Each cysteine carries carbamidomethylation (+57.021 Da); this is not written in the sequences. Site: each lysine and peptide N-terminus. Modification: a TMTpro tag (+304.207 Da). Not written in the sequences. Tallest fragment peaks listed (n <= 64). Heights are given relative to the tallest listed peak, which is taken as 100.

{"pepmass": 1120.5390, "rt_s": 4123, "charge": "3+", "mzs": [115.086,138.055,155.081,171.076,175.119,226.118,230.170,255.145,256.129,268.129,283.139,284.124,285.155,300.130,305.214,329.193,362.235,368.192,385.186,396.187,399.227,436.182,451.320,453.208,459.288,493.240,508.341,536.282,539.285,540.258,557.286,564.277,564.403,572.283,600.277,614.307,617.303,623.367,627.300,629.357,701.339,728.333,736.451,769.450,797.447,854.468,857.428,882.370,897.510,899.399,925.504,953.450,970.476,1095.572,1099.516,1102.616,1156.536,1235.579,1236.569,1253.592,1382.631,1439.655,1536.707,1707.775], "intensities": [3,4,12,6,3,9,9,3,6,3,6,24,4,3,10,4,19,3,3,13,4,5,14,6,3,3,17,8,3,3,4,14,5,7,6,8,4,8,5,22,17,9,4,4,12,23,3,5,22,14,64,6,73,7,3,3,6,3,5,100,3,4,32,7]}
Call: GPP(+15.99)GPAGAP(+15.99)GPQGFQGNPGEPGEP(+15.99)GVSGPMGPR - favoured, 70%
Observed mass: 3358.595 Da
Annotation: 155.08 int GP | 171.08 int P(+15.99)G | 175.12 y1 | 226.12 int PQ | 255.15 y2-NH3 | 268.13 int PP(+15.99)G | 283.14 int GPQ | 284.12 int PGE | 300.13 int QGN | 305.21 tag ion | 329.19 y3 | 362.24 b1 | 396.19 int P(+15.99)GPQ | 453.21 int P(+15.99)GPQG | 459.29 b2 | 493.24 int PP(+15.99)GPAG | 540.26 y5-NH3 | 557.29 y5 | 600.28 int P(+15.99)GPQGF | 614.31 y6 | 627.30 y13++ | 629.36 b4 | 701.34 y7 | 769.45 a6 | 797.45 b6 | 854.47 b7 | 857.43 y9 | 897.51 a8 | 925.50 b8 | 953.45 y10-NH3 | 970.48 y10 | 1095.57 b10 | 1099.52 y11 | 1156.54 y12 | 1235.58 y13-H2O | 1236.57 y13-NH3 | 1253.59 y13 | 1382.63 y14 | 1439.66 y15 | 1536.71 y16 | 1707.78 y18

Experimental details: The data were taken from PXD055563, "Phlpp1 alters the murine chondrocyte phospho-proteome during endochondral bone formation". Material from Mus musculus was analysed. Sample details: material: chondrocytes; extract: total protein (unenriched); fraction: 05. Digestion of the proteins employed trypsin. The peptides were measured on Orbitrap Fusion Lumos.